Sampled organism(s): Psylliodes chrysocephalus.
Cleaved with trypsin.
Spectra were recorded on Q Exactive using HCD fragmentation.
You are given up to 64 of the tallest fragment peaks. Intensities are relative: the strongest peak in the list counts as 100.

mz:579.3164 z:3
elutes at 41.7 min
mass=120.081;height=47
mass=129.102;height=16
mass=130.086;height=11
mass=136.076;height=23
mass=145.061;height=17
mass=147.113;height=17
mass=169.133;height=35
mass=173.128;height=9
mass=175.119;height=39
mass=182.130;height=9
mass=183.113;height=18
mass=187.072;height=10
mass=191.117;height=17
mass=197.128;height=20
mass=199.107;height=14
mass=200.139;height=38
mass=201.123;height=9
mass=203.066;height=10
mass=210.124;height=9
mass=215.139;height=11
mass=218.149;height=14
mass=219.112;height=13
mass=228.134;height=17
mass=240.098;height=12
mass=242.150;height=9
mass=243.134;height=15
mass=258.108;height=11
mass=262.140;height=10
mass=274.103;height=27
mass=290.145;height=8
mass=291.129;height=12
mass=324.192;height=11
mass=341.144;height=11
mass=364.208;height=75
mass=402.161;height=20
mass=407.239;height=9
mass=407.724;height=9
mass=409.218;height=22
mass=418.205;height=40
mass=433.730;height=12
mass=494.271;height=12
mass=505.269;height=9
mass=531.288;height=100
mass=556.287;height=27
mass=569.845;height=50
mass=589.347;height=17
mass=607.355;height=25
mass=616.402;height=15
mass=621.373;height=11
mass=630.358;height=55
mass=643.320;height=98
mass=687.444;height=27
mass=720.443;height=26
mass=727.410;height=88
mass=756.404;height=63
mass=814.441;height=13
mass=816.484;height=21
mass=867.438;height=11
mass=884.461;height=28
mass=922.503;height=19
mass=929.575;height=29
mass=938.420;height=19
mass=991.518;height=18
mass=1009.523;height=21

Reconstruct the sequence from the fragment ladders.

The uncharged mass of the precursor at m/z 579.3164 (3+) is 1734.927 Da.

y-ion ladder, read starting at the C-terminus, from H2O plus a proton (19.018):
y1 175.119: +156.101 = R
y2 290.145: +115.026 = D
y3 418.205: +128.060 = Q
y4 531.288: +113.083 = L/I
y5 630.358: +99.070 = V
y6 727.410: +97.052 = P
y7 814.441: +87.031 = S
MH+ minus the last y ion: 921.49 = an unread stretch

b fragments, read from the N-terminus, starting with one proton (1.007):
b? 407.239: +406.232 = an unread stretch
b? 494.271: +87.032 = S
b? 607.355: +113.084 = L/I
b? 720.443: +113.088 = L/I
b? 922.503: +202.060 = a mass that would fit A + M, or D + S
b? 1009.523: +87.020 = S

Reading, N- to C-terminus: (406.232 Da)SLL(202.060 Da)SPVLQDR (unresolved stretches are given as masses). Each L may be isoleucine.

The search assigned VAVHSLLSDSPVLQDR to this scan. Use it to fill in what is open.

VAVH weighs 406.233, for the gap of 406.232.
SD weighs 202.059, for the gap of 202.060.
Whole peptide: calculated 1734.926 Da, measured 1734.927.

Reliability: 99%
Assigned peaks: y1 at 175.119 | y2 at 290.145 | y3 at 418.205 | y4 at 531.288 | y5 at 630.358 | y6 at 727.410 | y6^2+ at 364.208 | y7 at 814.441 | y7^2+ at 407.724 | b4 at 407.239 | b5 at 494.271 | b6 at 607.355 | b7 at 720.443 | b9 at 922.503 | b10 at 1009.523 | b10^2+ at 505.269 | y10-H2O^2+ at 556.287 | b6-H2O at 589.347 | b10-H2O at 991.518
Probable second peptide in the scan: SGEQLSFSFR (2+, m/z 579.28): b2 at 145.061 | b3 at 274.103 | b4 at 402.161 | y3 at 409.218 | y5 at 643.320 | y6 at 756.404 | y7 at 884.461